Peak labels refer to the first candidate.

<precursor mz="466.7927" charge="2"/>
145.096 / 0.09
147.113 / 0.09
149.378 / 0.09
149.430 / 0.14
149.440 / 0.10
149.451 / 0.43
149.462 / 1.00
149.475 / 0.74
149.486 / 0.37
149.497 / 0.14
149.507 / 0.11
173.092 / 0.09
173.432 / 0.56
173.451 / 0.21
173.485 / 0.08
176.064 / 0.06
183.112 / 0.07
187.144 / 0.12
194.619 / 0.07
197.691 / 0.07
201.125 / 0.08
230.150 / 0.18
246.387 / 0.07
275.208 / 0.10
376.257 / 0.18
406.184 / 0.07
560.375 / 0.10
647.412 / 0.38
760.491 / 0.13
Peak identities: 147.113 = y1 +K, 275.208 = y2 +K, 376.257 = y3 +T, 560.375 = y5 +AI, 647.412 = y6 +S, 760.491 = y7 +I, 173.092 = b2 +AT, 145.096 = a2
Interpretation: ATISAITKK (99%)
PTMs: none; Calculated mass: 931.5702 Da; Precursor mass error: +0.7 ppm; Intensity explained: 20%; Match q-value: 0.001; From protein: Transcriptional regulator, Xylose repressor (xylR, Q184Q4); Measured neutral mass: 931.571 Da; Stretches of unproven order: A1-T2, A5-I6

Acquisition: Organism: Clostridioides difficile 630. The sample: strain: 630; material: cell lysate; extract: RNA-bait pull-down eluate (streptavidin beads). Proteins were subjected to digestion with trypsin. Tandem mass spectra were obtained on Orbitrap Fusion by means of HCD fragmentation.